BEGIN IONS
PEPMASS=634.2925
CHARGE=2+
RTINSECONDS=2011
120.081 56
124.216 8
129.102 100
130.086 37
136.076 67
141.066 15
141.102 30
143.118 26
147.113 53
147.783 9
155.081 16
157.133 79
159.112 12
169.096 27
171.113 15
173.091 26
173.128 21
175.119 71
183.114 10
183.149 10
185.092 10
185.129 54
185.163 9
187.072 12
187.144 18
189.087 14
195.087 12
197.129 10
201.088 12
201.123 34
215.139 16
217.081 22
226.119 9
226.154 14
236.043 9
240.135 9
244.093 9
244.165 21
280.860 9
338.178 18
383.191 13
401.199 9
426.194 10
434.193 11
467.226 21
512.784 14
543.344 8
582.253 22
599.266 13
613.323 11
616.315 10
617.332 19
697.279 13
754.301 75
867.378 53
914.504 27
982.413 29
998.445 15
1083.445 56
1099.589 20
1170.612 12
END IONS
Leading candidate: ALTDLGDDEYR (99%)
Modified residues: none | Formula: C53H82N14O22 | Calculated mass: 1266.5728 Da | Matched intensity: 43% | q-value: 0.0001 | Protein match: glucose-6-phosphate 1-epimerase (At4g23730, A0A1P8B8W1) | Protein positions: 268-278 | Protein's organism: Arabidopsis thaliana
Peak identities:
ion	m/z
immonium Y	136.076
int LG-CO	143.118
a2	157.133
int LG	171.113
y1	175.119
b2	185.129
int LT-CO	187.144
int TD-CO	189.087
int LT-H2O	197.129
int LT	215.139
int TD	217.081
b4-H2O	383.191
b4	401.199
y7++	434.193
y3	467.226
y4	582.253
y5	697.279
y6	754.301
y7	867.378
y8	982.413

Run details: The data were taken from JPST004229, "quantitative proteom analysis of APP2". The sample is from Arabidopsis thaliana. The study examines how Rubisco large subunit (RbcL) in Arabidopsis is processed at its N-terminus by chloroplast aminopeptidases (MetAP1C, AMPP2) and the acetyltransferase GNAT7. It asks how disrupting this pathway affects Rubisco assembly, stimulation and stability. This dataset is a quantitative proteome analysis related to AMPP2. Enzymatic digestion was performed using trypsin. Instrument: Orbitrap Exploris 480 (fragmentation by HCD).